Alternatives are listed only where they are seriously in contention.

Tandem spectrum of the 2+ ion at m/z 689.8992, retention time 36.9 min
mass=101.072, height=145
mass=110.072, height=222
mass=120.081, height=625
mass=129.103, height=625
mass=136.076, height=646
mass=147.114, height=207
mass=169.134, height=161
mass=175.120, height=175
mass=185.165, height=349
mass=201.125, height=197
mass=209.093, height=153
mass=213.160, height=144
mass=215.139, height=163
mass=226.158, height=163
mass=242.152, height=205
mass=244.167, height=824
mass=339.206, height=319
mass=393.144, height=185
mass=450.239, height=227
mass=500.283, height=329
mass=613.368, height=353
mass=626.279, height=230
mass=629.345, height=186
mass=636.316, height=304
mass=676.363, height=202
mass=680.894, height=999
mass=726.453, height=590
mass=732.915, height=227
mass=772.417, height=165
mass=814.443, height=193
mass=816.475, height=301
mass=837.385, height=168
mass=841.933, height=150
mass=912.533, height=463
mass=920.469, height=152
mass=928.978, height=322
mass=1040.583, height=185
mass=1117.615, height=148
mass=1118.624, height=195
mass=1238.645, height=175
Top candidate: QPLQWLLANAPK
Estimated probability: 0.99
Mods: none
Elemental formula: C65H103N17O16
Mass error: +5.1 ppm
Backbone bonds with an ion: 7 of 11
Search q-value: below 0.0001
Source protein: Carbon monoxide dehydrogenase (DEACI_1092, A0A8S0W798)
Precursor neutral mass: 1377.784 Da
Residues the ladder does not order: Q1-L3, A8-A10
Fragment ions: 101.072 is a1, 129.103 is y1-H2O, 147.114 is y1, 209.093 is b2-NH3, 226.158 is y2-H2O, 242.152 is int(LQ), 244.167 is y2, 339.206 is b3, 450.239 is b4-NH3, 500.283 is y5, 613.368 is y6, 636.316 is b5-NH3, 680.894 is p-H2O^2, 726.453 is y7, 912.533 is y8, 1040.583 is y9, 1117.615 is b10-H2O, 1118.624 is b10-H2O+i

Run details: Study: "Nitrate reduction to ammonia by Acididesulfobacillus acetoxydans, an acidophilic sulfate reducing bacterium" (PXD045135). The biological material was derived from Acididesulfobacillus acetoxydans. Sample conditions: strain: DSM 29876; material: cells; medium: anoxic basal medium with glycerol and yeast extract; time: mid-exponential phase; treatment: nitrate as electron acceptor (20 mM nitrate). Proteolytic enzyme: trypsin. Peptides were fragmented with HCD and the spectra were recorded on Orbitrap Exploris 480.